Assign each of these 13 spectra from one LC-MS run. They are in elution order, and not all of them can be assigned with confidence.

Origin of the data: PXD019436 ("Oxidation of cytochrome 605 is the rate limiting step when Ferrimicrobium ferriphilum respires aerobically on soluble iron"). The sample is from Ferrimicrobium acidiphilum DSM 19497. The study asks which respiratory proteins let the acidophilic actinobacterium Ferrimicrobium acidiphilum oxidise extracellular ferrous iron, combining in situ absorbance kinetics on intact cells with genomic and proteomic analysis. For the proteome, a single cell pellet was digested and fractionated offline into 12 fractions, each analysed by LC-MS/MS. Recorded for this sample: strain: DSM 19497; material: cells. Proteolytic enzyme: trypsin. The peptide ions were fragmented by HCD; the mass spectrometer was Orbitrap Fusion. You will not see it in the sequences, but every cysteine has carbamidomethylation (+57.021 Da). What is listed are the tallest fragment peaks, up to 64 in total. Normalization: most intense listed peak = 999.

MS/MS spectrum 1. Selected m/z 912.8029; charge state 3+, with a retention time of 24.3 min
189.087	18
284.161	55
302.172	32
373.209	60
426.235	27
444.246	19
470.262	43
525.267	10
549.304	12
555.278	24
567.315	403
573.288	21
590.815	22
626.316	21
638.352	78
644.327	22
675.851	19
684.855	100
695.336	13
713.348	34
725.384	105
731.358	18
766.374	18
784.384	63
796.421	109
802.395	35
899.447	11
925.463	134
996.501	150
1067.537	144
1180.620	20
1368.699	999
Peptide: unidentified

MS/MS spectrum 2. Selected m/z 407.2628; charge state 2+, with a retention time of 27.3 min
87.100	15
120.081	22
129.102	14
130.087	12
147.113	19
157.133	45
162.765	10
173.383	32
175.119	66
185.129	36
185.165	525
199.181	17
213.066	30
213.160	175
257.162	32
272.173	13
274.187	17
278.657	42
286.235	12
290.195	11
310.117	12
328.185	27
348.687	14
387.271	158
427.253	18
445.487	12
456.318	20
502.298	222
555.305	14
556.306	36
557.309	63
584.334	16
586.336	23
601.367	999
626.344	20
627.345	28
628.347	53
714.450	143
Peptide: VLVLNAGK
Conf.: 80%
Assigned peaks: y1 at 147.113, y5 at 502.298, y6 at 601.367, y7 at 714.450, b2 at 213.160, y1-H2O at 129.102, y1-NH3 at 130.087, y3-H2O at 257.162, y6-NH3 at 584.334, a2 at 185.165

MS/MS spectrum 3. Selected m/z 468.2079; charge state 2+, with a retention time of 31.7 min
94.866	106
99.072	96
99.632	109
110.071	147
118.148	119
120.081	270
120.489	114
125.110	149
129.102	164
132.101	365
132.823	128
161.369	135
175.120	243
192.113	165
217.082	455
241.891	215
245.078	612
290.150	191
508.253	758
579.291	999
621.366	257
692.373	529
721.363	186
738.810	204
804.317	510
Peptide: no peptide assigned

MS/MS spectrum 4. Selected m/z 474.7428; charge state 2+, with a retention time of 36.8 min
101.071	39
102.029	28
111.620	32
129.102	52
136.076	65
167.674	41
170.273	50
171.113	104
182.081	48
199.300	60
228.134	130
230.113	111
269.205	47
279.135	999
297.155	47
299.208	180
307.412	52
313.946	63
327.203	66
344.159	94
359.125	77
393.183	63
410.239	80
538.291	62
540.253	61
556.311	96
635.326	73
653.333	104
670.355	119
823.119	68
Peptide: no reliable match

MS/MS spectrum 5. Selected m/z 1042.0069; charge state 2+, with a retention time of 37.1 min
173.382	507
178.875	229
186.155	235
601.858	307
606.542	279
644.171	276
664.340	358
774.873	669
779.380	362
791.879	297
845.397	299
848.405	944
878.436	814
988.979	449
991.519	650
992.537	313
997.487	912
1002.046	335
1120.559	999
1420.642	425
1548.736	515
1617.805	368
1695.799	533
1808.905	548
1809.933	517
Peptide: not identified

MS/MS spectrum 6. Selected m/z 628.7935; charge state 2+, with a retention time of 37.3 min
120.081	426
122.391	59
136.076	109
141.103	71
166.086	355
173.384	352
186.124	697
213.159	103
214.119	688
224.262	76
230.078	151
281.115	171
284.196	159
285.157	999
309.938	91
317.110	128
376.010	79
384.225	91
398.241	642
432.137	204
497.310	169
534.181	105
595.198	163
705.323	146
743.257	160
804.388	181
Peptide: unknown

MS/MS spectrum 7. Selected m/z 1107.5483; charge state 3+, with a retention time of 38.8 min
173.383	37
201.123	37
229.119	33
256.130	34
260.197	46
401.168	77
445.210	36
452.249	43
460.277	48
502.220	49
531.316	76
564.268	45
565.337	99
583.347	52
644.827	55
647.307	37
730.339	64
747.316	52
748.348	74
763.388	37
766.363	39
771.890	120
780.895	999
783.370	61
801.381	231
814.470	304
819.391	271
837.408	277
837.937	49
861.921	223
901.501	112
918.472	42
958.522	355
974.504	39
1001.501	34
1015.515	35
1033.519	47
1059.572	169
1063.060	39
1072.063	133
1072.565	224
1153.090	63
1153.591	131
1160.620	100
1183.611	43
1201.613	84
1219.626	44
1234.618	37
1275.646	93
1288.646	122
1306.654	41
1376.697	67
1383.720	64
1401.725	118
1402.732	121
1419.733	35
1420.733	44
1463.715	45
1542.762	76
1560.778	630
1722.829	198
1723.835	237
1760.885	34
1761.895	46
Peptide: unassigned

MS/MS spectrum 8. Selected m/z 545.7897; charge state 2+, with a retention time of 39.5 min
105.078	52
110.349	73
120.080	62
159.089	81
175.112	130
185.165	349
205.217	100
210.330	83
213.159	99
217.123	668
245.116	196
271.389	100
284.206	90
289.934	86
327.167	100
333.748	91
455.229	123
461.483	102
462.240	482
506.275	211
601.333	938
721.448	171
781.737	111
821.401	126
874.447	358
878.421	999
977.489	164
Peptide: IVGWESLMR
Conf.: 90%
Explained intensity: 33%
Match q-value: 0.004
Assigned peaks: y4 at 506.275, y6 at 821.401, y7 at 878.421, y8 at 977.489, b2 at 213.159, a2 at 185.165, imm W at 159.089

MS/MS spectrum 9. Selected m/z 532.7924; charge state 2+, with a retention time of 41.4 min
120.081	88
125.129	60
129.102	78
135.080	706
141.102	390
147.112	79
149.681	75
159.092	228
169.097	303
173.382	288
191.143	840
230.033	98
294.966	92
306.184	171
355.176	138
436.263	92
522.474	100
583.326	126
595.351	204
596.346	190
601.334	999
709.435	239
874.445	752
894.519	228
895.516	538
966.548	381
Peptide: unassigned

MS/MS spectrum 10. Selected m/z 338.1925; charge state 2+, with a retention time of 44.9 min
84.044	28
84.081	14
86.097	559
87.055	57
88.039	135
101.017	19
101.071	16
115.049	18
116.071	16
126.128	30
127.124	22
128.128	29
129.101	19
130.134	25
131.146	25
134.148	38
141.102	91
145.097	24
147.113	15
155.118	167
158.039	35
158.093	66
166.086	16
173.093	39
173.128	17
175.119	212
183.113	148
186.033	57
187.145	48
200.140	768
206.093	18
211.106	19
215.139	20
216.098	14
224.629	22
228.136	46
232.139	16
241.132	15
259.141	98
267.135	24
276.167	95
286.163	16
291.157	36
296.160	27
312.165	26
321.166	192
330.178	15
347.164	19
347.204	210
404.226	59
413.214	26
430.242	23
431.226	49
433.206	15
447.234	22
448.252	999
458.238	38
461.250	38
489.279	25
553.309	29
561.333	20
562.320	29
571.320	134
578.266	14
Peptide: not identified

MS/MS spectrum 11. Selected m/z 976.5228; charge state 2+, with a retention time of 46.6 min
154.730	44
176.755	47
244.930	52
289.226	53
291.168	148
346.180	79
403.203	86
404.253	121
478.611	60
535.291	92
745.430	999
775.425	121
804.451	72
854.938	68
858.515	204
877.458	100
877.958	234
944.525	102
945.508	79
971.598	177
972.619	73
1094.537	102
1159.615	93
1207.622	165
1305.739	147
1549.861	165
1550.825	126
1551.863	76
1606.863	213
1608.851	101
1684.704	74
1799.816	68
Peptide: unassigned

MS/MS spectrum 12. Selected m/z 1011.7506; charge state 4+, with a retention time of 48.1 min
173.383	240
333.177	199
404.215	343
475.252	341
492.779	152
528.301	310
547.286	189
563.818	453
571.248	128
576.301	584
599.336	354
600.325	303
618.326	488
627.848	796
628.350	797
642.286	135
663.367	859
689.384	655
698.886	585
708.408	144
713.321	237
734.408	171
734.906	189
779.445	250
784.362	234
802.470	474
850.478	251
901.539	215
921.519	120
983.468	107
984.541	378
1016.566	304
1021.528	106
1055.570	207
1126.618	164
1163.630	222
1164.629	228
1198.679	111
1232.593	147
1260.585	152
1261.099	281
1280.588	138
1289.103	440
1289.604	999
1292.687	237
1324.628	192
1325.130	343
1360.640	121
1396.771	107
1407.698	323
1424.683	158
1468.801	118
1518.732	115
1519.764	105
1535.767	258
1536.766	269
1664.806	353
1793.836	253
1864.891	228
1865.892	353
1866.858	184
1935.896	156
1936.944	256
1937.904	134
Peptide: no peptide assigned

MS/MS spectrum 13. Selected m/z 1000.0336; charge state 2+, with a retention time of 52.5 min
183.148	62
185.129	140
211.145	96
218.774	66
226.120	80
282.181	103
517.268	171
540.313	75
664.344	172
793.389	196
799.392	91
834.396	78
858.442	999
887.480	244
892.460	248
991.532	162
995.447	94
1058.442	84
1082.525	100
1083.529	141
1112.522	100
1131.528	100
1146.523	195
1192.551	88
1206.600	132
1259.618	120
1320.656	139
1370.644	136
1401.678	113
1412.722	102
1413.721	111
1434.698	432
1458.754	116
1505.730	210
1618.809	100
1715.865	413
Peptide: no confident match